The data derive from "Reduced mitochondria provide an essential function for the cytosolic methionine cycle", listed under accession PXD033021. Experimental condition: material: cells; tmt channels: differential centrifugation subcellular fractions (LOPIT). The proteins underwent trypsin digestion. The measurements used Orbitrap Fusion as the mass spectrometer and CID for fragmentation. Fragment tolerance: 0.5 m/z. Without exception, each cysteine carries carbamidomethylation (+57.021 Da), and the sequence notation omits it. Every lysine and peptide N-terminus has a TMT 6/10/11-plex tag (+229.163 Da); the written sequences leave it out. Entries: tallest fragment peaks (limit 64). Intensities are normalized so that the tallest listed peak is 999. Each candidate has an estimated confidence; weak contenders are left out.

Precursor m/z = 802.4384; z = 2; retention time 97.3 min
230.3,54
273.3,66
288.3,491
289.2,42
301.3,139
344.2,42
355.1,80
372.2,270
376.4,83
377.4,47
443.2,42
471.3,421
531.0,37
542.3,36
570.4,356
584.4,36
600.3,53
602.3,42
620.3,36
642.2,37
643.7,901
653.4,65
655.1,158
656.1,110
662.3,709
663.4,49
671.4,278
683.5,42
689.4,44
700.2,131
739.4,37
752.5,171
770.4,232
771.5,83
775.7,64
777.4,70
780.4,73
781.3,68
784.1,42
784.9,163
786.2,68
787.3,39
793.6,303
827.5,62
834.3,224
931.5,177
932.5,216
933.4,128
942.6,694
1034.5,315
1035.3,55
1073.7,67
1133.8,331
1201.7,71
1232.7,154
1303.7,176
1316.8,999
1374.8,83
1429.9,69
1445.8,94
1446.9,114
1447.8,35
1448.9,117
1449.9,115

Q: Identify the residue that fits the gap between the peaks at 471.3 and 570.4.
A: Peak-to-peak difference 99.1; matches valine (V), residue mass 99.1.

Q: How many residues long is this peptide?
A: Length: 13 residues.

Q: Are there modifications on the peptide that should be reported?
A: Negative.

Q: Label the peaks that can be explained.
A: {"a1+": 273.3, "y2+": 288.3, "b1+": 301.3, "a2+": 344.2, "b2+": 372.2, "a3+": 443.2, "b3+": 471.3, "a4+": 542.3, "b4+": 570.4, "b5-H2O+": 653.4, "y5+": 662.3, "y5+ 13C": 663.4, "b5+": 671.4, "b6-H2O+": 752.5, "b6+": 770.4, "b6+ 13C": 771.5, "y6+": 777.4, "p-H2O++": 793.6, "b7+": 827.5, "y7+": 834.3, "b8+": 942.6, "y9+": 1034.5, "b9+": 1073.7, "y10+": 1133.8, "b10+": 1201.7, "y11+": 1232.7, "y12+": 1303.7, "b11+": 1316.8, "b12+": 1429.9}

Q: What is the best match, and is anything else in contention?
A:
1. AAVVTVGDMQDIR [0.99]

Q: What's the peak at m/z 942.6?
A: The peak at m/z 942.6 is b8+: the first 8 residues (AAVVTVGD), charge 1+.

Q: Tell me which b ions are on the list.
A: b1, b2, b3, b4, b5, b6, b7, b8, b9, b10, b11 and b12.

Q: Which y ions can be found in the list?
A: y2, y5, y6, y7, y9, y10, y11 and y12.

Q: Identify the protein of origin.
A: DOMON domain-containing protein (PAPYR_83, A0ABQ8UWN4), residues 88 to 100.